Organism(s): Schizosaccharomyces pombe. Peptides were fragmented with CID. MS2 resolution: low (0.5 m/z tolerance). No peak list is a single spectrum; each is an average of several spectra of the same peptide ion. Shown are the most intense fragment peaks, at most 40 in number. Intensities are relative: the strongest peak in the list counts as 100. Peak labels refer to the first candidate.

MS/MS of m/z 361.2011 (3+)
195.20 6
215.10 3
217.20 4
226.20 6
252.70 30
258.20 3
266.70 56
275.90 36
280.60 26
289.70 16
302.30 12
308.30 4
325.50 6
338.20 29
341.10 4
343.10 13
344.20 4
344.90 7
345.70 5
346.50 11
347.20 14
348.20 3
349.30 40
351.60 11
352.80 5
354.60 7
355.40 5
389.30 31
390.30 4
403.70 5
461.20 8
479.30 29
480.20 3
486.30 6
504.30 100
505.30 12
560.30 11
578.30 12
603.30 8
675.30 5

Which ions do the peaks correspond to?
* 275.90 = y2
* 389.30 = y3
* 195.20 = y3 2+
* 504.30 = y4
* 252.70 = y4 2+
* 603.30 = y5
* 302.30 = y5 2+
* 479.30 = b4
* 578.30 = b5
* 289.70 = b5 2+
* 347.20 = b6 2+
* 403.70 = b7 2+
* 258.20 = y2-H2O
* 461.20 = b4-H2O
* 560.30 = b5-H2O
* 280.60 = b5-H2O 2+
* 675.30 = b6-H2O
* 338.20 = a3 or b6-H2O 2+
* 390.30 = y3 13C
* 480.20 = b4 13C
* 505.30 = y4 13C

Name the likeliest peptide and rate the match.
EHVLVDLEK
Match confidence: 0.99